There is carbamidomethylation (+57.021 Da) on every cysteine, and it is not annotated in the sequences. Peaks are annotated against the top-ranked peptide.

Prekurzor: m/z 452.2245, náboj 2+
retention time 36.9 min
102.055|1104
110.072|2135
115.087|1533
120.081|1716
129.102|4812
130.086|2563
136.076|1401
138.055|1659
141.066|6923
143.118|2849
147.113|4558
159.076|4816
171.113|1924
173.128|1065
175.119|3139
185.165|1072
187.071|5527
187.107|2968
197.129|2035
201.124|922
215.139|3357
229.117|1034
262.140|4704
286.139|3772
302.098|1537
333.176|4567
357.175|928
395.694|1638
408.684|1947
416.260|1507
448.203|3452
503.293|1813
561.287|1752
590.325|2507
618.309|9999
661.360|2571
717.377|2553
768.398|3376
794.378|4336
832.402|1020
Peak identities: 147.11 y1, 262.14 y2, 333.18 y3, 448.20 y4, 561.29 y5, 618.31 y6, 717.38 y7, 832.40 y8, 187.07 b2, 286.14 b3, 129.10 y1-H2O, 130.09 y1-NH3, 159.08 a2, 143.12 int GL-CO, 171.11 int GL, 201.12 int LD-CO, 229.12 int LD, 302.10 int DAD, 357.18 int GLDA
Peptide matches:
* ADVGLDADK	99%
Elemental formula: C37H62N10O16 | Backbone bonds with an ion: 8 of 8 | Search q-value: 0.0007 | Organism: Arabidopsis thaliana | Termini: one end was not made by the enzyme | Order taken from the database: none

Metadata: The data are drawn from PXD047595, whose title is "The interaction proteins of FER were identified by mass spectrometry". Sample source (organism): Arabidopsis thaliana. Sample conditions: genotype: FER-GFP transgenic; treatment: FER-GFP pull-down. Cleaved with trypsin. The spectra come from Q Exactive Plus, and fragmentation was by HCD.